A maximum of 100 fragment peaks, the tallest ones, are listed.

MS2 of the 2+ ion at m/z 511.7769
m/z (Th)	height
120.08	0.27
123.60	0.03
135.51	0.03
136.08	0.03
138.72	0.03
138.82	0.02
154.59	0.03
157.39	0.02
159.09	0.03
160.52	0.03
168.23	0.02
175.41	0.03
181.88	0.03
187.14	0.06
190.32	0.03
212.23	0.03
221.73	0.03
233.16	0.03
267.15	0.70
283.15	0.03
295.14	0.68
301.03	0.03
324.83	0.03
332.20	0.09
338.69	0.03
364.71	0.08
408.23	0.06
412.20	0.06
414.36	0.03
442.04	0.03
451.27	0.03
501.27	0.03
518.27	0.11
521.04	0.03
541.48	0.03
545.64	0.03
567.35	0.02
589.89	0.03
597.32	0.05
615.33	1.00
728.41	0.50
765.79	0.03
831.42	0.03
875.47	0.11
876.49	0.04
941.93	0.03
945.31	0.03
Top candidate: FFLPWQGK
Certainty: 98%
PTMs: none
Matched intensity: 78%
Backbone bonds with an ion: 5 of 7
Source protein: Glycerol-3-phosphate dehydrogenase, mitochondrial (GUT2, P32191)
Position in protein: 360-367
Observed mass: 1021.539 Da
Peptide ends: one end was not made by the enzyme
Order not fixed by the main ion series: Q6-K8
Fragment ions:
| m/z | ion |
|---|---|
| 332.20 | y3 |
| 518.27 | y4 |
| 615.33 | y5 |
| 728.41 | y6 |
| 364.71 | y6^2+ |
| 875.47 | y7 |
| 295.14 | b2 |
| 408.23 | b3 |
| 267.15 | a2 |
| 412.20 | internal PWQ |
| 120.08 | immonium F |
| 159.09 | immonium W |

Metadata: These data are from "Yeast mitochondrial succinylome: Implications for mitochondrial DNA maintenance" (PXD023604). Organism of origin: Saccharomyces cerevisiae. Recorded for this sample: material: mitochondria (mitoplasts); genotype: wild type; extract: anti-succinyllysine enrichment. enzyme=trypsin. Peptides were fragmented with HCD and the spectra were recorded on LTQ Orbitrap Elite.